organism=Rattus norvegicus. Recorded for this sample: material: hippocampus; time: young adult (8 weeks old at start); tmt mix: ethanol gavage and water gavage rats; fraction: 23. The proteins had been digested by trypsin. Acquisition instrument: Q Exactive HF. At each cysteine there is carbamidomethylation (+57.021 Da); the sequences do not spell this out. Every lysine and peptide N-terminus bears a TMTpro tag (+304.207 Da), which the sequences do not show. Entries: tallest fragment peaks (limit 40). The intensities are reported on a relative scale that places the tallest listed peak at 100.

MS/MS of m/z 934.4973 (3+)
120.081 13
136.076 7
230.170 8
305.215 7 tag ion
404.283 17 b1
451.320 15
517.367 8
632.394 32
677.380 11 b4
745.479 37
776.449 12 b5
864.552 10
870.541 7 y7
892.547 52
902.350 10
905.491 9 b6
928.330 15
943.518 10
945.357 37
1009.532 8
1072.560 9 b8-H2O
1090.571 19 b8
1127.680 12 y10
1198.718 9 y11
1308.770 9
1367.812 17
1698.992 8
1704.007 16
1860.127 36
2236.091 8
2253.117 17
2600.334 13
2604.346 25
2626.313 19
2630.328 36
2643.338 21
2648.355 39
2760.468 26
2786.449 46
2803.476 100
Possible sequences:
- VGSEVENACANPAAGTVILLENLR: 0.90
PTMs: only the fixed ones
Monoisotopic mass: 2800.4714 Da
Mass error: -0.5 ppm
Bonds covered: 8 of 23
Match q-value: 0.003
Source protein: Phosphoglycerate kinase 1 (Pgk1, P16617)
Position in protein: 100-123
Organism: Rattus norvegicus
Specificity: one end was not made by the enzyme
Residues the ladder does not order: G2-E4, N7-A8, C9-A13, G15-V17, I18-R24